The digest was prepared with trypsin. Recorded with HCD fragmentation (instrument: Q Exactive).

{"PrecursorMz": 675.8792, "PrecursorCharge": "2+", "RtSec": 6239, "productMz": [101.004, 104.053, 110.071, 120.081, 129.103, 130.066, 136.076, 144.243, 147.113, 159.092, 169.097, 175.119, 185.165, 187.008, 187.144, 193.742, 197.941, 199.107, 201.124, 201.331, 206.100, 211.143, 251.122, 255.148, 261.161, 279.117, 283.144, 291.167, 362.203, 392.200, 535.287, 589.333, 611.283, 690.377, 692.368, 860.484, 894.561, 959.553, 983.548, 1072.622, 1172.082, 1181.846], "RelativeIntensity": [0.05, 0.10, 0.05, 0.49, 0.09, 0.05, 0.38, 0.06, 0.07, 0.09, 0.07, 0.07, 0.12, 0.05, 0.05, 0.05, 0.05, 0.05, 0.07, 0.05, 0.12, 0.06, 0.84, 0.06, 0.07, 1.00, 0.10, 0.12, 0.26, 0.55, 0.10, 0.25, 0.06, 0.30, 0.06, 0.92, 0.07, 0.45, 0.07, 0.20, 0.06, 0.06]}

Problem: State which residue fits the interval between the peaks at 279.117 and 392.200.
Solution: The gap comes to 113.083. The residue that fits is leucine or isoleucine (L/I), residue mass 113.084.

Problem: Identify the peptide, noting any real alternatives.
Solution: MFLVGLTGGIASGK (99%)

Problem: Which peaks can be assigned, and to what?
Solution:
- 279.117: b2
- 860.484: y10
- 251.122: a2
- 392.200: b3
- 120.081: imm(F)
- 959.553: y11
- 690.377: y8
- 362.203: y4
- 589.333: y7
- 291.167: y3
- 104.053: imm(M)
- 129.103: y1-H2O
- 147.113: y1
- 261.161: int. FL